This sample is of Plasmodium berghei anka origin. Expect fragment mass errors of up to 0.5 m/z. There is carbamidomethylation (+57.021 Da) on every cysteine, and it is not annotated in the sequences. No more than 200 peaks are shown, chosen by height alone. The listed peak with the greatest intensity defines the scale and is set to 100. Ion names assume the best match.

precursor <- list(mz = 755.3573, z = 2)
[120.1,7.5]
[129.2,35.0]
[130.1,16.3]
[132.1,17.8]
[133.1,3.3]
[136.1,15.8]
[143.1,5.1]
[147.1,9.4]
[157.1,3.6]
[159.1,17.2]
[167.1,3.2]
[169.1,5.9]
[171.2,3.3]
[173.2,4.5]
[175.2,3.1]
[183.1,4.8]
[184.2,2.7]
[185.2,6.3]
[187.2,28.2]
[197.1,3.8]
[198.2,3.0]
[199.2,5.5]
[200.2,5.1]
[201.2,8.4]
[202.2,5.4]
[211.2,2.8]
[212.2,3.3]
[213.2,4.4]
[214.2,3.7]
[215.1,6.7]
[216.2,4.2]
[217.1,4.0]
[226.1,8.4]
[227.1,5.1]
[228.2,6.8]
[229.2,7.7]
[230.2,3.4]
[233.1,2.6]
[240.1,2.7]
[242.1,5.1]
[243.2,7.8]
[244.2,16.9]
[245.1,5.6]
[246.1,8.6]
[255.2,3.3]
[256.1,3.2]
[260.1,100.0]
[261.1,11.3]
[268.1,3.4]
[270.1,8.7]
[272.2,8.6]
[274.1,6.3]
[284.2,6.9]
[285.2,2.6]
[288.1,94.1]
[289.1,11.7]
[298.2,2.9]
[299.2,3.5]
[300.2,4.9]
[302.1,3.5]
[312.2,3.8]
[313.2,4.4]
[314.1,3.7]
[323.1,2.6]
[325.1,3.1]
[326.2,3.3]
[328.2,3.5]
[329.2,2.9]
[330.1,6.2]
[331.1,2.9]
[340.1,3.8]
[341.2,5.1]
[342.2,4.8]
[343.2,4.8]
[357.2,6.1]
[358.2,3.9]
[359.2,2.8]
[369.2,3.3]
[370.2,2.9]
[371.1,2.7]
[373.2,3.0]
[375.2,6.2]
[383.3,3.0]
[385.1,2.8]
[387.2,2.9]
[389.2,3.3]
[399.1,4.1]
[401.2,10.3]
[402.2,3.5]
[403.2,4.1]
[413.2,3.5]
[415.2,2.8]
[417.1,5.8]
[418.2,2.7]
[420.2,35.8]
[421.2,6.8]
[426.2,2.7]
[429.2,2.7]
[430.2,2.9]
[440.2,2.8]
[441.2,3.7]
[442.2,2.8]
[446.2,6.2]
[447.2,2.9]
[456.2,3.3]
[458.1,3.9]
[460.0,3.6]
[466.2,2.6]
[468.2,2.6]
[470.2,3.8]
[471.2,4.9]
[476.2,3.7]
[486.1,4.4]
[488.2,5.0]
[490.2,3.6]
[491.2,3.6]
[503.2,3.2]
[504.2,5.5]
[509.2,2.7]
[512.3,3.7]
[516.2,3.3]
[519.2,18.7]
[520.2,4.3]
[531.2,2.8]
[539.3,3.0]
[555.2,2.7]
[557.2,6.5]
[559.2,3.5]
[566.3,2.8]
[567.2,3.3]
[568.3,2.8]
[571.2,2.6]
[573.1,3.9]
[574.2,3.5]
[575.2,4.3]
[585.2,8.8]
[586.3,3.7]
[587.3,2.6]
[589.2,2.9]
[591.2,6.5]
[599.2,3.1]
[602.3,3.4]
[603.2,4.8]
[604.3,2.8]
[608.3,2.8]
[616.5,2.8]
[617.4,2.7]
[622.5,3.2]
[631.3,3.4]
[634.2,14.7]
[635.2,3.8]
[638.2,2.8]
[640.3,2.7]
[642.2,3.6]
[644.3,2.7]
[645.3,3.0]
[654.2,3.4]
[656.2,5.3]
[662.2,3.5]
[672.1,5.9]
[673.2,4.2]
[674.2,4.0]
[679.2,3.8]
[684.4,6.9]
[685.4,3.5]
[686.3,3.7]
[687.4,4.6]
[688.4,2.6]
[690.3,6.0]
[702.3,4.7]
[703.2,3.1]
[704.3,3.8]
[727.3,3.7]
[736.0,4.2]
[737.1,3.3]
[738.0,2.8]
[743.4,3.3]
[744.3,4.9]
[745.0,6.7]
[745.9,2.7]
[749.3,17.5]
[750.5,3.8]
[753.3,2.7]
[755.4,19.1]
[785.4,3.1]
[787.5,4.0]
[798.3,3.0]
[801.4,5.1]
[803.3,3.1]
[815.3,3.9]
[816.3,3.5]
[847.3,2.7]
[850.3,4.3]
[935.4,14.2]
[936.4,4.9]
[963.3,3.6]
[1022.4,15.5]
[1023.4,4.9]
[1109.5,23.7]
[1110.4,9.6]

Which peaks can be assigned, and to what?
ion	m/z
y1-H2O	129.2
y1	147.1
immonium W	159.1
y2 or a2	260.1
b2-H2O	270.1
b2	288.1
a3	373.2
b3	401.2
y3	420.2
y3 M+1	421.2
b4-H2O	470.2
y4	519.2
y4 M+1	520.2
b5-H2O	557.2
y5	634.2
y5 M+1	635.2
b6-H2O	743.4
y6	749.3
y6 M+1	750.5
y7	935.4
y7 M+1	936.4
y8	1022.4
y8 M+1	1023.4
y9	1109.5
y9 M+1	1110.4

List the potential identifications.
  TWLSSWDDVCIK (prob. 99%)

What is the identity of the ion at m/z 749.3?
Identity of m/z 749.3: y6 - the last 6 residues (DDVCIK), charge 1+.